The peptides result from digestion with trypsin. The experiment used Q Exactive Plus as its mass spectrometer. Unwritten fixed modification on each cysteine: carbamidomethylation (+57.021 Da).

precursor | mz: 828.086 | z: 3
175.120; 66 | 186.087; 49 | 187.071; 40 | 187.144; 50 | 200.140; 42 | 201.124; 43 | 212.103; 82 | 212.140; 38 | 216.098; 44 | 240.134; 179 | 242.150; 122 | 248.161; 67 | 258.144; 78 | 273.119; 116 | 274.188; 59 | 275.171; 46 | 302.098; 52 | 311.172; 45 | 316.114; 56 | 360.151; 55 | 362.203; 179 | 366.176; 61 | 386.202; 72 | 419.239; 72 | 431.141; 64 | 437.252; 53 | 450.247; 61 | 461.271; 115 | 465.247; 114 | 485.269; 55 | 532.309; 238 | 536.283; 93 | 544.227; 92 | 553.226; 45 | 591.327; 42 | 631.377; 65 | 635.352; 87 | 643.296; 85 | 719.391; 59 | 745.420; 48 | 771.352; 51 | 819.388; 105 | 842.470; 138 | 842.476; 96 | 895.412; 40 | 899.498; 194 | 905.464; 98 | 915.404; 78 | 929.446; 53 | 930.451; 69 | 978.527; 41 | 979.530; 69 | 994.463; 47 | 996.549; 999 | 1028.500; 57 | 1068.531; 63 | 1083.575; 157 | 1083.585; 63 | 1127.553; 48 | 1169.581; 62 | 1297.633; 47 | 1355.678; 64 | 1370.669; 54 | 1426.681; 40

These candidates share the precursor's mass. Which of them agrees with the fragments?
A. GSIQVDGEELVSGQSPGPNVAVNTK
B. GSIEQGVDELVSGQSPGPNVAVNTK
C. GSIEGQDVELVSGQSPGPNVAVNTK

Select A (GSIQVDGEELVSGQSPGPNVAVNTK). Matched b and y ions by option: 19 for A, 17 for B and 17 for C.

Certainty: 0.99
Peak annotations: y2+ 248.16, y3+ 362.20, y4+ 461.27, y5+ 532.31, y6+ 631.38, y7+ 745.42, y8+ 842.47, y9+ 899.50, y9++ 450.25, y10+ 996.55, y11+ 1083.58, y14+ 1355.68, y23++ 1169.58, b3+ 258.14, b4+ 386.20, b5+ 485.27, b9+ 915.40, b10+ 1028.50, b11+ 1127.55, y10-H2O+ 978.53, y10-NH3+ 979.53, b3-H2O+ 240.13, int GQ 186.09, int GE 187.07, int SI 201.12, int PN 212.10, int QS 216.10, int IQ 242.15, int SGQ 273.12, int DGE 302.10, int PNV 311.17, int GEE 316.11, int SGQS 360.15, int PGPN 366.18, int DGEE 431.14, int PGPNV 465.25, int PGPNVA 536.28